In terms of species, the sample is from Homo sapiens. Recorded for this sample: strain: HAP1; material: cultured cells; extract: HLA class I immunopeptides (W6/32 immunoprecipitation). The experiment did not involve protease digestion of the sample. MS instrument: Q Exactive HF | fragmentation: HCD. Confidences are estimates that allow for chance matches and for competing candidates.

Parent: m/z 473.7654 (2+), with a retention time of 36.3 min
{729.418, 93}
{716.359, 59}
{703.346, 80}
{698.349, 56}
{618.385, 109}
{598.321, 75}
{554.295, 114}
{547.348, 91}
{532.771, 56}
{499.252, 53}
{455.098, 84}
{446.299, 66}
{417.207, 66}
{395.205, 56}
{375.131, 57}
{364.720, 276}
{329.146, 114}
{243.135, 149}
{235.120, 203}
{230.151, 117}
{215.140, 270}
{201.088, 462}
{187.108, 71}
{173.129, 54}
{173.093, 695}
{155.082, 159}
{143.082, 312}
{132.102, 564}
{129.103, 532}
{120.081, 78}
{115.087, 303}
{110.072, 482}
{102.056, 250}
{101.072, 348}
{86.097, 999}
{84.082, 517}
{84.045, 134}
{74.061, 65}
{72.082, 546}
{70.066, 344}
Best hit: AEQATKSVL (confidence 0.99)
Mods: none | Elemental formula: C40H71N11O15 | Matched intensity: 64% | Backbone bonds with an ion: 6 of 8 | From protein: Low molecular weight phosphotyrosine protein phosphatase (ACP1, P24666) | Species: Homo sapiens | Neutral mass: 945.516 Da
Annotated peaks: 72.08: immonium V, 74.06: immonium T, 84.05: immonium E-H2O, 84.08: immonium K-NH3, 86.10: immonium L/I, 101.07: immonium Q, 102.06: immonium E, 132.10: y1, 173.09: a2, 187.11: internal SV, 201.09: b2, 215.14: y4-NH3(2+), 230.15: internal TK, 329.15: b3, 364.72: y7-H2O(2+), 446.30: y4, 547.35: y5, 618.39: y6, 698.35: b7-H2O, 716.36: b7, 729.42: y7-NH3